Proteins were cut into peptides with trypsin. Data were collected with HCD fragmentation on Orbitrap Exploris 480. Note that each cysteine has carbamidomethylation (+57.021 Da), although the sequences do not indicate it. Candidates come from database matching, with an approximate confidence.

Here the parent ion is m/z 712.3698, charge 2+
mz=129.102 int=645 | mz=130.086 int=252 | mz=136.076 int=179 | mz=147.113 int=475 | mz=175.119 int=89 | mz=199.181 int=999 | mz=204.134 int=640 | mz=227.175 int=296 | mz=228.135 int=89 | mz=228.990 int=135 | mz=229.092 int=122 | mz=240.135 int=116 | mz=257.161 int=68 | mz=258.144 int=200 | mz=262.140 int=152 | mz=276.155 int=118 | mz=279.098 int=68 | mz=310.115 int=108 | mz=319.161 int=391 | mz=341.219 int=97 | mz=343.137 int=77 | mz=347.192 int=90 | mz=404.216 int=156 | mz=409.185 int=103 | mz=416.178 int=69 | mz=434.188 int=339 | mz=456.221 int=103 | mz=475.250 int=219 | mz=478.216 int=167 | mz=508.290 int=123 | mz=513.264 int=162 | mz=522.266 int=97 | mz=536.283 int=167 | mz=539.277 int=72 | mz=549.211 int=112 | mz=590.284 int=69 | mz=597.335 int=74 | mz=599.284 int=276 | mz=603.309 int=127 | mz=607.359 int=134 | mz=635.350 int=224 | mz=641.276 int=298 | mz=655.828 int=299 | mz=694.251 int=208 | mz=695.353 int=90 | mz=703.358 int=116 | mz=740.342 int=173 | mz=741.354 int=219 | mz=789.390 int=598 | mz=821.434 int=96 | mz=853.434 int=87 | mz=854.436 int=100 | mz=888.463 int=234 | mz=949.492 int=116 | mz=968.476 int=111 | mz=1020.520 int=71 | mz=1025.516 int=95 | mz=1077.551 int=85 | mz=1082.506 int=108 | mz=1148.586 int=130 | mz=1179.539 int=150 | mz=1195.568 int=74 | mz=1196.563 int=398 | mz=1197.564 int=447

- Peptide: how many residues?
  13 amino acid residues.

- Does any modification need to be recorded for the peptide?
  None.

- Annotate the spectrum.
  - y(1)-18, 129.102
- y(1)-17, 130.086
- y(1), 147.113
- a(2), 199.181
- b(2), 227.175
- y(2)-18, 258.144
- y(2), 276.155
- GDH internal, 310.115
- y(3), 347.192
- y(4), 404.216
- GDHV internal, 409.185
- y(5), 475.250
- a(5), 508.290
- y(9)(2+), 513.264
- b(5), 536.283
- b(10)(2+), 539.277
- y(11)-18(2+), 590.284
- y(11)(2+), 599.284
- y(6), 603.309
- a(6), 607.359
- b(6), 635.350
- y(12)(2+), 655.828
- p-18(2+), 703.358
- y(7), 789.390
- b(7), 821.434
- y(8), 888.463
- b(8), 949.492
- b(9), 1020.520
- y(9), 1025.516
- b(10), 1077.551
- b(11), 1148.586
- y(11), 1197.564

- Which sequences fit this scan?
  LLGDHVWQAGAEK
Match probability: 0.99

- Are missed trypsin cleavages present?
  No.

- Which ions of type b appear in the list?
  b2, b5, b6, b7, b8, b9, b10 and b11.

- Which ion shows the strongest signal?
  The peak at m/z 199.181 comes from a(2), that is, the first 2 residues (LL), charge 1+, minus CO.